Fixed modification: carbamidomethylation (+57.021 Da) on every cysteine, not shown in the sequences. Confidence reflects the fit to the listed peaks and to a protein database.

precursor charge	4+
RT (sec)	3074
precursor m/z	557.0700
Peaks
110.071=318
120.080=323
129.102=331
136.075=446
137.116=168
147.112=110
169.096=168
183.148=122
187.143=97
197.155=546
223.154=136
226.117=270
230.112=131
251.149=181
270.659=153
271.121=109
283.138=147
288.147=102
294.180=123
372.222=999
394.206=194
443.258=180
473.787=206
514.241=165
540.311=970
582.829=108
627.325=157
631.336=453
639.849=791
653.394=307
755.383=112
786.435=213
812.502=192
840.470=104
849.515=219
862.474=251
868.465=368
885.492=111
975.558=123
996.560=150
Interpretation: MRPEIAGLKPANPPVLPAPQK as its M+1 isotope
Confidence in the match: good
Explained intensity: 70%; Organism: Homo sapiens; Precursor neutral mass: 2224.251 Da (M+1 peak); Residues the ladder does not order: M1-R2, P3-E4, A6-G7, P10-A11, P14-V15, P19-Q20
Peak annotations: 372.222 y(3) | 540.311 y(5) | 639.849 b(12)(2+) | 631.336 b(12)-17(2+) | 868.465 b(8) | 129.102 y(1)-18 | 653.394 y(6) | 226.117 internal-PQ | 849.515 y(8) | 786.435 b(15)(2+) | 473.787 y(9)(2+) | 394.206 internal-PAPQ | 443.258 y(4) | 169.096 internal-PA | 514.241 b(4) | 627.325 b(5) | 270.659 y(5)(2+) | 996.560 b(9) | 283.138 internal-PAN | 294.180 internal-PPV | 755.383 b(7) | 147.112 y(1) | 271.121 b(2)-17 | 582.829 b(11)(2+) | 840.470 a(8) | 288.147 b(2)

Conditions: Biological source: Homo sapiens. Peptides were generated by digestion with trypsin. Note that fragmentation was by HCD.